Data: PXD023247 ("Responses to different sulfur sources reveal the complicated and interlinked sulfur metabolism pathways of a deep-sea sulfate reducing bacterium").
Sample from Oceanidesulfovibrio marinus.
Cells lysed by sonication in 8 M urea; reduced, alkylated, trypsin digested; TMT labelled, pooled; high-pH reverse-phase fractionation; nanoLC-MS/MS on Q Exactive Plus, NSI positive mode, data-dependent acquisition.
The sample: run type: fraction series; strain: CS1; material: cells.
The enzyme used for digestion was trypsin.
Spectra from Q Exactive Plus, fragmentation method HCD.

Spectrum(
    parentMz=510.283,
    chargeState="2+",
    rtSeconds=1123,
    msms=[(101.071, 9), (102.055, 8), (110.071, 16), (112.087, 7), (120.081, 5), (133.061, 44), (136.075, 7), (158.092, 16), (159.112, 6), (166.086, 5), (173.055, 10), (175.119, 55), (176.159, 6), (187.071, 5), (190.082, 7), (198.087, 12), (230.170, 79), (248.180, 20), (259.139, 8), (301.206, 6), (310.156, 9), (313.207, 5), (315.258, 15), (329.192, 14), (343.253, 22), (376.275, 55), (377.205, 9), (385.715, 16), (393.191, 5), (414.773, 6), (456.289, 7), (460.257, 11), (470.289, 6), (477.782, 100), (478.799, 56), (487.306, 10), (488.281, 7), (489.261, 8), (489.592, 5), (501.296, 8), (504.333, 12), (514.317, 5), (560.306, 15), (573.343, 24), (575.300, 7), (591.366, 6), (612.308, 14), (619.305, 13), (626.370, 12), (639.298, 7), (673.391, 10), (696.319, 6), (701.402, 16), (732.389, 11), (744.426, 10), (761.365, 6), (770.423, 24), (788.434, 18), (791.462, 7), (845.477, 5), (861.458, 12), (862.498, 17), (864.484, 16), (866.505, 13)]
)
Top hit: [TMT6plex]-ETLQSVN 0.70
Annotation: imm Q at 101.071, imm E at 102.055, y1 at 133.061, whole tag at 230.170, b2 at 460.257, y5 at 560.306, b3 at 573.343, b4 at 701.402, b5-H2O at 770.423, b5 at 788.434